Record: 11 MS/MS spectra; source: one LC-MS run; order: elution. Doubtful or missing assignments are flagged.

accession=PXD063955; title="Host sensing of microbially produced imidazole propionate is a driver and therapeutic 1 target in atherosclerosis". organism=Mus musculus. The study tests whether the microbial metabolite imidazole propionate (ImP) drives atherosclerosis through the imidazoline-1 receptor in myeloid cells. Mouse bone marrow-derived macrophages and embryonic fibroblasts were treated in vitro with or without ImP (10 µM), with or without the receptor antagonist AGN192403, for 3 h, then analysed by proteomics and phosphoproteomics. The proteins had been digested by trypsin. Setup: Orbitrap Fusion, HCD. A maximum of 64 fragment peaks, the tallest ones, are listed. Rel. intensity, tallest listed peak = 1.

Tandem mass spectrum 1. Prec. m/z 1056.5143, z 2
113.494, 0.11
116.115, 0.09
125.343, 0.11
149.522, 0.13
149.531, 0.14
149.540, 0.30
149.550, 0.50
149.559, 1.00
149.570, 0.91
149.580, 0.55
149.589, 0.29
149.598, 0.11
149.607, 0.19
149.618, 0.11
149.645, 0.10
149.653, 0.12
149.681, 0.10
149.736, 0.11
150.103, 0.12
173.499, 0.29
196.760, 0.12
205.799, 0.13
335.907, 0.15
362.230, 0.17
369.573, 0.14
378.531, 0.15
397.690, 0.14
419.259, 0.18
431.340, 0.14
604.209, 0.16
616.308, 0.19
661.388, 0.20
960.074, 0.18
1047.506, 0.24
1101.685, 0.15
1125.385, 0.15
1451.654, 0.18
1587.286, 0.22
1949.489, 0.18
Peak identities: 616.308 = y6+; 1451.654 = y14+; 419.259 = b1+; 661.388 = b3+; 1047.506 = parent-H2O++
ID: [TMTpro]-NLEVSSC[Carbamidomethyl]VSSEGPSEAR
Posterior probability: 0.60
Observed mass: 2111.014 Da

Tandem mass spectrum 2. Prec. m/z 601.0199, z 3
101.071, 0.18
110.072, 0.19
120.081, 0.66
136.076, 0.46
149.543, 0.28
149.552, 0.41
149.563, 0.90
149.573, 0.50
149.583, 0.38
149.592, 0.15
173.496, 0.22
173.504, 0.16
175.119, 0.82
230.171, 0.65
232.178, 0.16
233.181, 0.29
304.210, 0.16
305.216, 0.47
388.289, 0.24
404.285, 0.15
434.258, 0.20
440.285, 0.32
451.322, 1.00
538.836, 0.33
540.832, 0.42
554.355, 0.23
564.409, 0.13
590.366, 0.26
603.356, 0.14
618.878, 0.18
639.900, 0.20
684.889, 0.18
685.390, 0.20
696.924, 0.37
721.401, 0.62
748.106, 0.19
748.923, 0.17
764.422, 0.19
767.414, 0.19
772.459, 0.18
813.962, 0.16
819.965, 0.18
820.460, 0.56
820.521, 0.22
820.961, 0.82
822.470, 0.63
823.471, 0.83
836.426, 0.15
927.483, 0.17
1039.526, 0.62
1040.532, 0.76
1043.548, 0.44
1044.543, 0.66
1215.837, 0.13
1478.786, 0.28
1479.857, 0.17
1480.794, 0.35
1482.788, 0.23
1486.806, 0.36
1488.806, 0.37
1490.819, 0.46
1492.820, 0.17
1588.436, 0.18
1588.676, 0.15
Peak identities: 175.119 = y1+; 721.401 = y6+; 836.426 = y7+; 404.285 = b1+; 540.832 = b4++; 590.366 = b5++; 639.900 = b6++; 696.924 = b7++; 136.076 = imm Y; 305.216 = tag ion
ID: [TMTpro]-VK[TMTpro]EDVVNYAR
Posterior probability: 0.99
Mass error: -0.7 ppm; From protein: Unconventional myosin-VIIa (Myo7a, P97479); Organism: Mus musculus; Observed mass: 1800.038 Da; Residues whose order the peaks leave open: K2-E3, Y8-A9

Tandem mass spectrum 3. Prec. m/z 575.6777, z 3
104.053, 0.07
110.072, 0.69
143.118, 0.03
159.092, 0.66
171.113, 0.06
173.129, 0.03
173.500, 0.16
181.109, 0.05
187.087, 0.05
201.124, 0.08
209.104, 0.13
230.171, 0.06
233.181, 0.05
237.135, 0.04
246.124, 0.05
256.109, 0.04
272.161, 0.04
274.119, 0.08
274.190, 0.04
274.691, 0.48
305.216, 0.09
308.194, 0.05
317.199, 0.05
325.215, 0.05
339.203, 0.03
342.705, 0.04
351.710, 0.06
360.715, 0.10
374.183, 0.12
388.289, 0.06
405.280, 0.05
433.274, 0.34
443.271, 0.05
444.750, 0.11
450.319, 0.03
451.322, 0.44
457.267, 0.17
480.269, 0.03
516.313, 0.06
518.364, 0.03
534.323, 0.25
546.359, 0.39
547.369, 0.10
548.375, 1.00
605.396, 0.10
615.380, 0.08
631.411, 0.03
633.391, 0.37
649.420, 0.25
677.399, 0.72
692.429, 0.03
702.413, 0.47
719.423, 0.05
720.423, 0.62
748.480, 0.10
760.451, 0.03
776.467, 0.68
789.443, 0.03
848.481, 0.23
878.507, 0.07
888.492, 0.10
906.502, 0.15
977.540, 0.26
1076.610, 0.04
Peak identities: 451.322 = y1+; 548.375 = y2+; 274.691 = y2++; 649.420 = y3+; 325.215 = y3++; 433.274 = b1+; 534.323 = b2+; 633.391 = b3+; 720.423 = b4+; 906.502 = b5+; 977.540 = b6+; 1076.610 = b7+; 631.411 = y3-H2O+; 516.313 = b2-H2O+; 615.380 = b3-H2O+; 702.413 = b4-H2O+; 888.492 = b5-H2O+; 405.280 = a1+; 605.396 = a3+; 692.429 = a4+; 878.507 = a5+; 143.118 = internal AV-CO; 171.113 = internal AV; 173.129 = internal TV-CO; 201.124 = internal TV; 246.124 = internal SW-CO; 256.109 = internal SW-H2O; 272.161 = internal AVT; 274.119 = internal SW; 159.092 = imm W; 305.216 = tag ion
ID: [TMTpro]-QTVSWAVTPK[TMTpro]
Posterior probability: 0.99
Mass error: -0.3 ppm; From protein: Alpha-2-macroglobulin (A2M, Q7SIH1); Organism: Bos taurus; Observed mass: 1724.011 Da; Residues whose order the peaks leave open: none

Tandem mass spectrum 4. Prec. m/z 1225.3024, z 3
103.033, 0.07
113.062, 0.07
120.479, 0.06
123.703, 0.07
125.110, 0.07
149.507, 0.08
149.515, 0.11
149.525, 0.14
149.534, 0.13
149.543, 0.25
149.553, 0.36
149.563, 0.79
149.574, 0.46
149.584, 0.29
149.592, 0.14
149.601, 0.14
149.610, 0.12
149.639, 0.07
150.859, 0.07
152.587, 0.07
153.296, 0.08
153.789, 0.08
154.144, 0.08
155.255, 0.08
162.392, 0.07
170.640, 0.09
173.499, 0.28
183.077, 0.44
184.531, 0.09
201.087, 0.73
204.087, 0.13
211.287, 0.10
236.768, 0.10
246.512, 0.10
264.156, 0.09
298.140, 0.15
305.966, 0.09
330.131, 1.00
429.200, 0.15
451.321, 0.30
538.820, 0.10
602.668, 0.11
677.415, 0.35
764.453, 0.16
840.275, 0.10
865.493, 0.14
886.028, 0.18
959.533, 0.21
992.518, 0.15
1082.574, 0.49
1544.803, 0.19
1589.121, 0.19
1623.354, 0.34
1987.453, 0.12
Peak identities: 451.321 = y1+; 677.415 = y3+; 764.453 = y4+; 865.493 = y5+; 1623.354 = y21++; 201.087 = b2+; 330.131 = b3+; 429.200 = b4+; 183.077 = b2-H2O+; 298.140 = internal PEA
ID: [Acetyl]-SAEVPEAASAEEQK[TMTpro]EMEDK[TMTpro]VTSPEK[TMTpro]
Posterior probability: 0.90
Mass error: -0.2 ppm; From protein: cAMP-regulated phosphoprotein 19 (Arpp19, P56212); Organism: Mus musculus; Observed mass: 3672.885 Da; Residues whose order the peaks leave open: S1-A2, P5-V20, P23-E24

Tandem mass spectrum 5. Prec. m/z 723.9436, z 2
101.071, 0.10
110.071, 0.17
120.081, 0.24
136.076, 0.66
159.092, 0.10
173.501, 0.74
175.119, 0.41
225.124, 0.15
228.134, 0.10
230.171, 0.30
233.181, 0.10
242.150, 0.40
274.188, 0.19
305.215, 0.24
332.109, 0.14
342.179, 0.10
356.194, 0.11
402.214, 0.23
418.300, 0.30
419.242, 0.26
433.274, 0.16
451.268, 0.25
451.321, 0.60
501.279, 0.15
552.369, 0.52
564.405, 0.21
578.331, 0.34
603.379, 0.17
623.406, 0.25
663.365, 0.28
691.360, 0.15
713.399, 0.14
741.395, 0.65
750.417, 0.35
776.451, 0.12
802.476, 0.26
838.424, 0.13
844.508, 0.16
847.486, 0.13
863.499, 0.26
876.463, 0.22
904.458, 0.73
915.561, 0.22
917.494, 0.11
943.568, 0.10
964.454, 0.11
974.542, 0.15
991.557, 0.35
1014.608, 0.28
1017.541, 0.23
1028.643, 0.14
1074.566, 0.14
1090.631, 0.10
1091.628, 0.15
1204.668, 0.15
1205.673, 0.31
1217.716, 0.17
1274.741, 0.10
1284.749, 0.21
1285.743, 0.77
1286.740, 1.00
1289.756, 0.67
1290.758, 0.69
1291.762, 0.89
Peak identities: 175.119 = y1+; 419.242 = y3+; 844.508 = y7+; 943.568 = y8+; 1014.608 = y9+; 433.274 = b1+; 603.379 = b3+; 802.476 = b5+; 915.561 = b6+; 1028.643 = b7+; 402.214 = y3-NH3+; 101.071 = imm Q; 120.081 = imm F; 305.215 = tag ion
ID: [TMTpro]-QAVAQILPFR
Posterior probability: 0.90
Mass error: +3.3 ppm; From protein: GDH/6PGL endoplasmic bifunctional protein (H6pd, Q8CFX1); Organism: Mus musculus; Observed mass: 1445.873 Da; Residues whose order the peaks leave open: A4-Q5, P8-F9
Further peaks fit a co-eluting peptide: [TMTpro]-LC[Carbamidomethyl]YYIGATDDAATK[TMTpro] [z=3] - 451.321 = y1+; 552.369 = y2+; 578.331 = b2+; 623.406 = y3+; 741.395 = b3+; 904.458 = b4+; 1017.541 = b5+; 1074.566 = b6+

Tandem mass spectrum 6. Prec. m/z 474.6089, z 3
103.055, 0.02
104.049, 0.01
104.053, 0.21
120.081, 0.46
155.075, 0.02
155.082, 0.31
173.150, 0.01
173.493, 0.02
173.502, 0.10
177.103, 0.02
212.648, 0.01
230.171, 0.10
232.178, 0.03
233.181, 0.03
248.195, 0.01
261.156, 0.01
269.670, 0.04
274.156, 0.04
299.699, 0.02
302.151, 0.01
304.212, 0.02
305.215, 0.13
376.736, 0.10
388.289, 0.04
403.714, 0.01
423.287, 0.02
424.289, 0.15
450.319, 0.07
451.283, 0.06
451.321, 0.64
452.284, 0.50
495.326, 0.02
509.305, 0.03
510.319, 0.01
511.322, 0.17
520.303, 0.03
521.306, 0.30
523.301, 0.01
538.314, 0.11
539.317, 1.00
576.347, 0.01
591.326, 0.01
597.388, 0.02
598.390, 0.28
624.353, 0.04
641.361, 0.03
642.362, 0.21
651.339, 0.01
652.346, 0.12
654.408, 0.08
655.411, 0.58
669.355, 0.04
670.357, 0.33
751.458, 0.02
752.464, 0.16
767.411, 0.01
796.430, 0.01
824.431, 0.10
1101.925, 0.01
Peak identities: 451.321 = y1+; 598.390 = y2+; 299.699 = y2++; 655.411 = y3+; 752.464 = y4+; 376.736 = y4++; 452.284 = b1+; 539.317 = b2+; 670.357 = b3+; 767.411 = b4+; 824.431 = b5+; 521.306 = b2-H2O+; 652.346 = b3-H2O+; 424.289 = a1+; 511.322 = a2+; 642.362 = a3+; 155.082 = internal PG; 302.151 = internal PGF; 104.053 = imm M; 120.081 = imm F; 305.215 = tag ion
ID: [TMTpro]-FSMPGFK[TMTpro]
Posterior probability: 0.99
Mass error: +1.0 ppm; From protein: AHNAK nucleoprotein (Ahnak, E9Q616); Organism: Mus musculus; Observed mass: 1420.805 Da; Residues whose order the peaks leave open: none

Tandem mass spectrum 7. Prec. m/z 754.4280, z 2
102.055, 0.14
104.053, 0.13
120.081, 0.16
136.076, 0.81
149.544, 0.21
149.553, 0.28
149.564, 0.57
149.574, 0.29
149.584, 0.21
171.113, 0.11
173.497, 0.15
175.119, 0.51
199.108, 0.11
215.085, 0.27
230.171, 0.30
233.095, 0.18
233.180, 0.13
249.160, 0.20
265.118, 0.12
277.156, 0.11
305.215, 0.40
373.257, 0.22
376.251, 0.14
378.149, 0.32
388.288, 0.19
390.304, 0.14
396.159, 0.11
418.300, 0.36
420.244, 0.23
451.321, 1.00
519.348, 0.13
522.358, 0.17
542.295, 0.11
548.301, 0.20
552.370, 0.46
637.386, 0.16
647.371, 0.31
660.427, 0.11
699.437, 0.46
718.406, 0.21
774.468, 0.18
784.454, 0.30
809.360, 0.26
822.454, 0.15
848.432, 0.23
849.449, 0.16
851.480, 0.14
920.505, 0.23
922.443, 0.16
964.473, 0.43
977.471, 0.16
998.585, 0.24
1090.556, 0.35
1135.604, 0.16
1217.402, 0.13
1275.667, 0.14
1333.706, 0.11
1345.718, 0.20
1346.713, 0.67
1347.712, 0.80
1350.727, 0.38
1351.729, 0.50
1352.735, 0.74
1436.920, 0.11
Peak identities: 175.119 = y1+; 373.257 = y3+; 848.432 = y7+; 977.471 = y8+; 1090.556 = y9+; 418.300 = b1+; 660.427 = b3+; 774.468 = b4+; 1135.604 = b7+; 390.304 = a1+; 102.055 = imm E; 104.053 = imm M; 305.215 = tag ion
ID: [TMTpro]-LLENMTEVVR
Posterior probability: 0.90
Mass error: +0.9 ppm; From protein: Pyridoxal-dependent decarboxylase domain-containing protein 1 (Pdxdc1, Q99K01); Organism: Mus musculus; Observed mass: 1506.841 Da; Residues whose order the peaks leave open: M5-E7

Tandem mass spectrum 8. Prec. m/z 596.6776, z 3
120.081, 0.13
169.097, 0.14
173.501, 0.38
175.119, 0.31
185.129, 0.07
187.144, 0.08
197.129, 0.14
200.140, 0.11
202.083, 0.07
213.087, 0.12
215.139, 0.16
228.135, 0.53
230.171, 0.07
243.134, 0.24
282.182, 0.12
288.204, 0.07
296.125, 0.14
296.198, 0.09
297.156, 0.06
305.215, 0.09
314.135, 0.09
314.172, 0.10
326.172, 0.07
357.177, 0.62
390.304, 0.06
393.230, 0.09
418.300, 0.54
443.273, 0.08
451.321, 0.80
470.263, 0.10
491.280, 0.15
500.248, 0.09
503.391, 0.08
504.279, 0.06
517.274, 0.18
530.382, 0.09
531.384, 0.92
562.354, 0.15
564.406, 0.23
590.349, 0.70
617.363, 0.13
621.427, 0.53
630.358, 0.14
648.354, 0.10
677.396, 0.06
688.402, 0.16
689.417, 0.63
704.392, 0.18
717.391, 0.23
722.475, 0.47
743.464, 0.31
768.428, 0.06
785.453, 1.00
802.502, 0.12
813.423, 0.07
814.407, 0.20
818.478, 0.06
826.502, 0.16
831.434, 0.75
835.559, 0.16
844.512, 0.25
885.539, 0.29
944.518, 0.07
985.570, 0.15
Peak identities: 175.119 = y1+; 517.274 = y4+; 630.358 = y5+; 717.391 = y6+; 831.434 = y7+; 944.518 = y8+; 418.300 = b1+; 531.384 = b2+; 743.464 = b4+; 844.512 = b5+; 500.248 = y4-NH3+; 813.423 = y7-H2O+; 814.407 = y7-NH3+; 826.502 = b5-H2O+; 390.304 = a1+; 503.391 = a2+; 296.125 = internal PDT-H2O; 314.135 = internal PDT; 326.172 = internal LPD; 305.215 = tag ion
ID: [TMTpro]-LLPDTINSINLDR
Posterior probability: 0.99
Mass error: -0.2 ppm; From protein: Cytoskeleton-associated protein 5 (Ckap5, A2AGT5); Organism: Mus musculus; Observed mass: 1787.011 Da; Residues whose order the peaks leave open: P3-D4, N10-D12
Further peaks fit a co-eluting peptide: [TMTpro]-EGVVITVPAIISER [z=3] - 491.280 = b2+; 504.279 = y4+; 590.349 = b3+; 617.363 = y5+; 688.402 = y6+; 689.417 = b4+; 785.453 = y7+; 802.502 = b5+; 985.570 = y9+

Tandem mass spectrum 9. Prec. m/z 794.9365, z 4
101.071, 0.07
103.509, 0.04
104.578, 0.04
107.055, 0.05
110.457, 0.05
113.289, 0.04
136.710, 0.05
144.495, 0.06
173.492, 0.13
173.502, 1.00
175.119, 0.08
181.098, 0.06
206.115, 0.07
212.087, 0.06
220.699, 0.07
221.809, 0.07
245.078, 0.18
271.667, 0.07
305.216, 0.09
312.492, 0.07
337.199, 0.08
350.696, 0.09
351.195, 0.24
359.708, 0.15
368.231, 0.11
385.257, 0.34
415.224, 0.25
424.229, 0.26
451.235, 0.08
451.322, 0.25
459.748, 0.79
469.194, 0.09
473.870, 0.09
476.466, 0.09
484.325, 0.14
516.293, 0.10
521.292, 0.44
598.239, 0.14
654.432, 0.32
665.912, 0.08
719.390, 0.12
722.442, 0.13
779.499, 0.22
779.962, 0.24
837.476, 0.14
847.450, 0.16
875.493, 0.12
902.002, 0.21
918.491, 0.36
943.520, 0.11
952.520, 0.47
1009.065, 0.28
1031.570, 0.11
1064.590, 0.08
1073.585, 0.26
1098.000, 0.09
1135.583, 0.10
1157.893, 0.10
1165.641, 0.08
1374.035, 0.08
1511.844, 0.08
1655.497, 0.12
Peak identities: 175.119 = y1+; 385.257 = y3+; 484.325 = y4+; 654.432 = y6+; 665.912 = y9++; 722.442 = y10++; 779.962 = y11++; 837.476 = y12++; 902.002 = y13++; 952.520 = y14++; 1009.065 = y15++; 1073.585 = y16++; 1165.641 = y18++; 521.292 = b2+; 719.390 = b4+; 847.450 = b5+; 918.491 = b6+; 1031.570 = b7+; 368.231 = y3-NH3+; 943.520 = y14-H2O++; 1064.590 = y16-H2O++; 245.078 = internal ED; 101.071 = imm Q; 305.216 = tag ion
ID: [TMTpro]-SEPTQALELTEDDIK[TMTpro]EDGIVPLR
Posterior probability: 0.99
Mass error: +1.9 ppm; From protein: Thioredoxin-like protein 1 (Txnl1, Q8CDN6); Organism: Mus musculus; Observed mass: 3175.717 Da; Residues whose order the peaks leave open: S1-E2, P3-T4, K15-D17, G18-I19, P21-L22

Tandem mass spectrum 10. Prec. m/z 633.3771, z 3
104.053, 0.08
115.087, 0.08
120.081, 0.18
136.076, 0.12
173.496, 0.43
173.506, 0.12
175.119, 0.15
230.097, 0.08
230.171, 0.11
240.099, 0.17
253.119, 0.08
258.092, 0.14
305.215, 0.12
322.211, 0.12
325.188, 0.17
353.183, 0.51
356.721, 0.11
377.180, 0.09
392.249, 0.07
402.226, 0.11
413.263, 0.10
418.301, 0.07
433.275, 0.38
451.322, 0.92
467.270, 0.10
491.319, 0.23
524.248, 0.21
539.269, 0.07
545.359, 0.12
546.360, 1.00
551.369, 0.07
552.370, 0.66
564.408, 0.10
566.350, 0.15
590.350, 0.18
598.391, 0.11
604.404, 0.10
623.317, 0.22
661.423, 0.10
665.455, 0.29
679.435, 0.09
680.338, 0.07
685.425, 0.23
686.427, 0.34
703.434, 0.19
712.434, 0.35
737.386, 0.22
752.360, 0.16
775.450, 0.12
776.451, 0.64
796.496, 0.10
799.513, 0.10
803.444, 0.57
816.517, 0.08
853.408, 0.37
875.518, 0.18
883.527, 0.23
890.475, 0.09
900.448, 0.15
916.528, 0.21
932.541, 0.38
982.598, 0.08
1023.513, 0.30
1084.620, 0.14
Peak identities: 451.322 = y1+; 552.370 = y2+; 665.455 = y3+; 796.496 = y4+; 883.527 = y5+; 982.598 = y6+; 433.275 = b1+; 546.360 = b2+; 803.444 = b4+; 916.528 = b5+; 1084.620 = b7-H2O+; 775.450 = a4+; 104.053 = imm M; 305.215 = tag ion
ID: [TMTpro]-QIPC[Carbamidomethyl]IVSMLTK[TMTpro]
Posterior probability: 0.99
Mass error: +3.6 ppm; From protein: Caspase-3 (Casp3, P70677); Organism: Mus musculus; Observed mass: 1897.109 Da; Residues whose order the peaks leave open: P3-C4

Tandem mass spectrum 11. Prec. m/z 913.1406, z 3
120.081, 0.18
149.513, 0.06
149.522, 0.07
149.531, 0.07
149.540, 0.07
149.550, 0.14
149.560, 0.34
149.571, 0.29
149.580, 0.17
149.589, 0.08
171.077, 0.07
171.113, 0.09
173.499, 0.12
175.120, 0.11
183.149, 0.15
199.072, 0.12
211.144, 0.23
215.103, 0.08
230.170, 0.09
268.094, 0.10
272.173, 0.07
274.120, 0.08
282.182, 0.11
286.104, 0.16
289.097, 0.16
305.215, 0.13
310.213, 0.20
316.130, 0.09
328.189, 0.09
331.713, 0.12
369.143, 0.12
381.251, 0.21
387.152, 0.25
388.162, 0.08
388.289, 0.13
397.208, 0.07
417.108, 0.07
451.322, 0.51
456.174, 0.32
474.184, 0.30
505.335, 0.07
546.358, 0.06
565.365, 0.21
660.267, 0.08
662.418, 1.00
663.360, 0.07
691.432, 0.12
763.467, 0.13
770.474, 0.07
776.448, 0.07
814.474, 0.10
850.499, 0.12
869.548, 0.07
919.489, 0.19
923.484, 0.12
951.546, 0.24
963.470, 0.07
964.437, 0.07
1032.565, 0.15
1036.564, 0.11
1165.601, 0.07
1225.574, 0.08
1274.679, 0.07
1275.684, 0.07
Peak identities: 451.322 = y1+; 565.365 = y2+; 662.418 = y3+; 331.713 = y3++; 763.467 = y4+; 850.499 = y5+; 951.546 = y6+; 199.072 = b2-H2O+; 286.104 = b3-H2O+; 387.152 = b4-H2O+; 474.184 = b5-H2O+; 660.267 = b6-H2O+; 310.213 = internal PLV; 381.251 = internal PLVA; 305.215 = tag ion
ID: [Acetyl]-SSSTSWELPLVAVC[Carbamidomethyl]QVTSTPNK[TMTpro]
Posterior probability: 0.90
Mass error: +1.3 ppm; From protein: Deaminated glutathione amidase (Nit1, Q8VDK1); Organism: Mus musculus; Observed mass: 2736.400 Da; Residues whose order the peaks leave open: S1-V16